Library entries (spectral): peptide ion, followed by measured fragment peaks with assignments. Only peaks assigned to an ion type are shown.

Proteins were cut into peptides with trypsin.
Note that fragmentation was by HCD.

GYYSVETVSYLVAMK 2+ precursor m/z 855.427
(136.075,100%) Y immonium
(147.112,10%) y1
(173.127,11%) int. TV-CO
(193.096,41%) a2
(201.124,16%) int. TV
(221.091,35%) b2
(251.102,18%) int. YS
(278.153,17%) y2
(332.158,13%) y3-NH3
(349.192,44%) y3
(384.152,19%) b3
(448.262,26%) y4
(453.174,31%) b4-H2O
(552.254,17%) b5-H2O
(561.349,18%) y5
(654.841,15%) y12-H2O²⁺
(724.408,13%) y6
(811.436,58%) y7
(910.506,21%) y8
(1011.556,48%) y9
(1140.593,83%) y10
(1239.669,19%) y11
(1326.674,39%) y12
Assignment confidence: confident